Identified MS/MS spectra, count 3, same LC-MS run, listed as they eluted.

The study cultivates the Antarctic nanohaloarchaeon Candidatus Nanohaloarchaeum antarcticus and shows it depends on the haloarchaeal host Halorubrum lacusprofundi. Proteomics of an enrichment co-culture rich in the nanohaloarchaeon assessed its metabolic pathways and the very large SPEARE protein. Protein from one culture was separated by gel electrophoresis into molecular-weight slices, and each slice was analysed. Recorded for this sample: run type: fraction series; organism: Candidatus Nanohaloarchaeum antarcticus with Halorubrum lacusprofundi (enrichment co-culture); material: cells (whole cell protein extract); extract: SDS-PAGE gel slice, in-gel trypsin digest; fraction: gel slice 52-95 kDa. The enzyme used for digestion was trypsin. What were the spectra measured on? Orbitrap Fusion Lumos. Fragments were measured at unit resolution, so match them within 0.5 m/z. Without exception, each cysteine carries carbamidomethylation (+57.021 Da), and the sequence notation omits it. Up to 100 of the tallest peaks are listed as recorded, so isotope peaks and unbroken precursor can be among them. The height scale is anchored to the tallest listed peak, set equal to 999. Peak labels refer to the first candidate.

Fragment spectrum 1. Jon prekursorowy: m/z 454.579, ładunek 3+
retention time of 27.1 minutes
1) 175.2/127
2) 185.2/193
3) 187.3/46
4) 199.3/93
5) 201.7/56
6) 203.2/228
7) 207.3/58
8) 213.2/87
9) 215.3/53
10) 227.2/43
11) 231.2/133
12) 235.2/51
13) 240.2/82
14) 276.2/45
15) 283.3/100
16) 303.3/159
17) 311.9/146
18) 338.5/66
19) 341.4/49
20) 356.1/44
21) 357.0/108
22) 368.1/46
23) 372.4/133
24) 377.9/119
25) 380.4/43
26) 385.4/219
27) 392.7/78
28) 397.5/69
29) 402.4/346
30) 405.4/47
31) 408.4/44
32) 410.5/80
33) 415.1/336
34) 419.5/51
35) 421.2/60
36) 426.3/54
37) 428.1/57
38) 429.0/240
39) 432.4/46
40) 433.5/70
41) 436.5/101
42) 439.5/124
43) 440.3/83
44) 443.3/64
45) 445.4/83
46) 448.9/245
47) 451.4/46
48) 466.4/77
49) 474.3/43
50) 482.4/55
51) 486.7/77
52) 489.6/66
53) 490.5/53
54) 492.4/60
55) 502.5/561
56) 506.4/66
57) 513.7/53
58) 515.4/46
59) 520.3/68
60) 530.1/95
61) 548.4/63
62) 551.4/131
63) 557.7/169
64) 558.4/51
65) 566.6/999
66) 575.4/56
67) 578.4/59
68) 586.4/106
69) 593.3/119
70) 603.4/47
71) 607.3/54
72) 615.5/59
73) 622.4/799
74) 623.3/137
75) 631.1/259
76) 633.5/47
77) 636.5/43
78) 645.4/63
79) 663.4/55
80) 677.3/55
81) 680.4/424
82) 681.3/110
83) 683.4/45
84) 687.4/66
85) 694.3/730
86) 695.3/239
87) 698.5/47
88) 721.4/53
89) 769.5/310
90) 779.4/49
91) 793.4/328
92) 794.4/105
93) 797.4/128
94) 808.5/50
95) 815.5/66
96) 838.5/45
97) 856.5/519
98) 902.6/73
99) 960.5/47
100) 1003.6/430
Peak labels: 175.2 [y1 +R], 303.3 [y2 +K], 402.4 [y3 +V], 283.3 [y4^2 +Y], 622.4 [y5 +G], 311.9 [y5^2], 769.5 [y6 +F], 385.4 [y6^2], 856.5 [y7 +S], 429.0 [y7^2], 1003.6 [y8 +F], 502.5 [y8^2], 566.6 [y9^2 +K], 631.1 [y10^2 +E], 231.2 [b2 +TE], 506.4 [b4 +KF], 593.3 [b5 +S], 797.4 [b7 +FG], 960.5 [b8 +Y], 548.4 [y4-NH3], 213.2 [b2-H2O], 575.4 [b5-H2O], 779.4 [b7-H2O], 203.2 [a2], 448.9 [p-H2O^3], 623.3 [y5 13C]
Possible sequences:
* TEKFSFGYVKR, 0.99
Modifications: none
Theoretical neutral mass: 1360.7139 Da
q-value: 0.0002

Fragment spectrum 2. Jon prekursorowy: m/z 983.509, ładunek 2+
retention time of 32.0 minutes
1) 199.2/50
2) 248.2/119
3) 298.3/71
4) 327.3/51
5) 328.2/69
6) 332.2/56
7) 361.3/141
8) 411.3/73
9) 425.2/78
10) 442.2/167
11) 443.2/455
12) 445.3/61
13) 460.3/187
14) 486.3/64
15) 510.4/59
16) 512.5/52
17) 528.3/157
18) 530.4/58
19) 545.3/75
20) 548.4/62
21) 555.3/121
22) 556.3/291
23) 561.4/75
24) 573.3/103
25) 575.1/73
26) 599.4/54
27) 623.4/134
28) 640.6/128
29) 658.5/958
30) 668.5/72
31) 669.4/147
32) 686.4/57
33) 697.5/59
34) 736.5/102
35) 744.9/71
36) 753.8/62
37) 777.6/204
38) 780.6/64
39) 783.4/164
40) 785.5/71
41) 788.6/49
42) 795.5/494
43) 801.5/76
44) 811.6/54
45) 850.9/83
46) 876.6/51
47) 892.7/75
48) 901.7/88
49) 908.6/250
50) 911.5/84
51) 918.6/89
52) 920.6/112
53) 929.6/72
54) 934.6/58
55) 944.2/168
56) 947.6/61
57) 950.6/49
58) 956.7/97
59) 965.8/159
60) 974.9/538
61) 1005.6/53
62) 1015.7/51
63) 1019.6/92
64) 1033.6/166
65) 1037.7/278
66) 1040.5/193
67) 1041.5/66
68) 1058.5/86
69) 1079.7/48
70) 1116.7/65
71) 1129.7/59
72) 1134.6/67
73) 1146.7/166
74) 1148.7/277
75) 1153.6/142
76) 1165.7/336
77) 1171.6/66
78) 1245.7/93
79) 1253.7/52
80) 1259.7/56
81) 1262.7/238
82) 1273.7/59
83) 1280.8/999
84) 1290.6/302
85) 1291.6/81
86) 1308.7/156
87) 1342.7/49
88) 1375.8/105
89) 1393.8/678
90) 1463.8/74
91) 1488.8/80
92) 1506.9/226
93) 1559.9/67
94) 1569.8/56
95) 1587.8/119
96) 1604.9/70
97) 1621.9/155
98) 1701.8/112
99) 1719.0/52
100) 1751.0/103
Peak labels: 248.2 [y2 +TK], 361.3 [y3 +I], 561.4 [y5 +TV], 658.5 [y6 +P], 795.5 [y7 +H], 908.6 [y8 +I], 1037.7 [y9 +E], 1165.7 [y10 +Q], 1280.8 [y11 +D], 1393.8 [y12 +L], 697.5 [y12^2], 1506.9 [y13 +L], 1621.9 [y14 +D], 811.6 [y14^2], 1751.0 [y15 +E], 573.3 [b5], 686.4 [b6 +L], 801.5 [b7 +D], 929.6 [b8 +Q], 1058.5 [b9 +E], 1171.6 [b10 +I], 1308.7 [b11 +H], 1719.0 [b15], 777.6 [y7-H2O], 1019.6 [y9-H2O], 510.4 [y9-H2O^2], 1148.7 [y10-NH3], 1262.7 [y11-H2O], 1375.8 [y12-H2O], 1604.9 [y14-NH3], 199.2 [b2-NH3], 327.3 [b3-H2O], 328.2 [b3-NH3], 442.2 [b4-H2O], 443.2 [b4-NH3], 555.3 [b5-H2O], 556.3 [b5-NH3], 668.5 [b6-H2O], 669.4 [b6-NH3], 783.4 [b7-H2O], 911.5 [b8-H2O], 1040.5 [b9-H2O], 1153.6 [b10-H2O], 1290.6 [b11-H2O], 1488.8 [b13-H2O], 1587.8 [b14-H2O], 1701.8 [b15-NH3], 545.3 [a5], 460.3 [b4 or y4], 974.9 [p-H2O^2], 1291.6 [b11-H2O 13C]
Possible sequences:
* QSEDLLDQEIHPTVITK, 0.99
Modifications: none
Theoretical neutral mass: 1965.0055 Da
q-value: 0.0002

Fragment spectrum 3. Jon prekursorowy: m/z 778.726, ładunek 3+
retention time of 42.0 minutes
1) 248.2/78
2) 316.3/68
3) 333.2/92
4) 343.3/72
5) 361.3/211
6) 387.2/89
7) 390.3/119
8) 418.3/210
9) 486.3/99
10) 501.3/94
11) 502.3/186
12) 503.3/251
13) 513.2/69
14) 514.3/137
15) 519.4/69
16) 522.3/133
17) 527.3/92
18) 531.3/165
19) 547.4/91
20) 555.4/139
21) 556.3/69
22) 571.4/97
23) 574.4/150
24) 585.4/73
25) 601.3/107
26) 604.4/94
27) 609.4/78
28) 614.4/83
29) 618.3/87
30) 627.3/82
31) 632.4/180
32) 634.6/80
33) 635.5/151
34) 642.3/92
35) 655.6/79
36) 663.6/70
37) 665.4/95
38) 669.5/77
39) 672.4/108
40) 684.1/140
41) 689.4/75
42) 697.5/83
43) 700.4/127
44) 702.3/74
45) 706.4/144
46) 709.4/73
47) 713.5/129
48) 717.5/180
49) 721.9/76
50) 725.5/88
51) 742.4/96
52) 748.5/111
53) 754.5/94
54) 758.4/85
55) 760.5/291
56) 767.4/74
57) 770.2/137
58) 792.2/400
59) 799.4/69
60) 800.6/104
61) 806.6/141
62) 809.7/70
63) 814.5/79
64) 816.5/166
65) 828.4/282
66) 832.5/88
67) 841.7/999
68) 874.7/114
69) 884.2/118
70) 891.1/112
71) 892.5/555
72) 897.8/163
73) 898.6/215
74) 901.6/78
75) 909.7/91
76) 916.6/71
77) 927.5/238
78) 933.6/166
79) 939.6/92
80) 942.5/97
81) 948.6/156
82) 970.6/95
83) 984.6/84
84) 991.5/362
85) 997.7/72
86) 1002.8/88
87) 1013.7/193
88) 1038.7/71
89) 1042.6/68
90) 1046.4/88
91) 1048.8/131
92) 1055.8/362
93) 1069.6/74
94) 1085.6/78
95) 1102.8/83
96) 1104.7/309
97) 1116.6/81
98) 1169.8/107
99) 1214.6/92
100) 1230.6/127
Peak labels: 522.3 [y4], 635.5 [y5 +I], 706.4 [y6 +A], 892.5 [y8 +DA], 991.5 [y9 +V], 1104.7 [y10 +L], 809.7 [y15^2], 333.2 [b3 +FNA], 547.4 [b5 +VD], 618.3 [b6 +A], 717.5 [b7 +V], 816.5 [b8 +V], 1230.6 [b12], 672.4 [b13^2 +L], 721.9 [b14^2 +V], 316.3 [b3-NH3], 601.3 [b6-NH3], 700.4 [b7-NH3], 799.4 [b8-NH3], 663.6 [b13-H2O^2], 841.7 [b17-H2O^2], 519.4 [a5]
Possible sequences:
* FNAVDAVVGNDQLVDAAIDM[Oxidation]LK, 0.99
Modifications: oxidation on M20
Theoretical neutral mass: 2333.1573 Da
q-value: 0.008